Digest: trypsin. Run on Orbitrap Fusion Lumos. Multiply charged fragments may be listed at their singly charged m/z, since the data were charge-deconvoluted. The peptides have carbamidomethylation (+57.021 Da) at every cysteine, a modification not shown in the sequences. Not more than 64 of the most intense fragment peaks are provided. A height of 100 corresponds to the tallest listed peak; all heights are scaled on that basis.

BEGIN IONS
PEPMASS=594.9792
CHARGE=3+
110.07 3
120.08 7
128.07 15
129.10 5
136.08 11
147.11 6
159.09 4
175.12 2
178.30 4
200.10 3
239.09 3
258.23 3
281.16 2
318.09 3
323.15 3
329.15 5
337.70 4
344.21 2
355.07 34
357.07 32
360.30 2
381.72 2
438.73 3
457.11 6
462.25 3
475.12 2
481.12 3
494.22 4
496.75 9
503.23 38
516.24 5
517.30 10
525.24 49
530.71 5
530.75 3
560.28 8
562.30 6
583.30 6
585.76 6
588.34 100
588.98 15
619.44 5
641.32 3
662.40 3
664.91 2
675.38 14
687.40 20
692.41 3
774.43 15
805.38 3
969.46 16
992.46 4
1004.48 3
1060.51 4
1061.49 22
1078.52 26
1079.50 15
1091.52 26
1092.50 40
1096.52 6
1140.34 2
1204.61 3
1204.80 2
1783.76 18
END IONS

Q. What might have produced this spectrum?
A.
- QLTHVLSDDSVAEQLK (high, 99%)

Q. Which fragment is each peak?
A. 147.11 -> y1 +K | 517.30 -> y4 +EQL | 588.34 -> y5 +A | 687.40 -> y6 +V | 344.21 -> y6(2+) | 774.43 -> y7 +S | 1004.48 -> y9 +DD | 1091.52 -> y10 +S | 1204.61 -> y11 +L | 692.41 -> b6 | 1096.52 -> b10 | 129.10 -> y1-H2O | 462.25 -> b4-H2O | 562.30 -> b5-NH3 | 281.16 -> b5-H2O(2+) | 675.38 -> b6-NH3 | 337.70 -> b6-H2O(2+) | 381.72 -> b7-NH3(2+) | 438.73 -> b8-H2O(2+) | 992.46 -> b9-NH3 | 496.75 -> b9-NH3(2+) | 1078.52 -> b10-H2O | 1079.50 -> b10-NH3 | 588.98 -> parent-H2O(3+) | 318.09 -> int SDD | 329.15 -> int AEQ | 110.07 -> immonium H

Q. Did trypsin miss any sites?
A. Missed sites: 0.

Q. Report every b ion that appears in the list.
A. b6 and b10.

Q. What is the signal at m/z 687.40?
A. Assignment for m/z 687.40: y6, i.e. the last 6 residues (VAEQLK), charge 1+.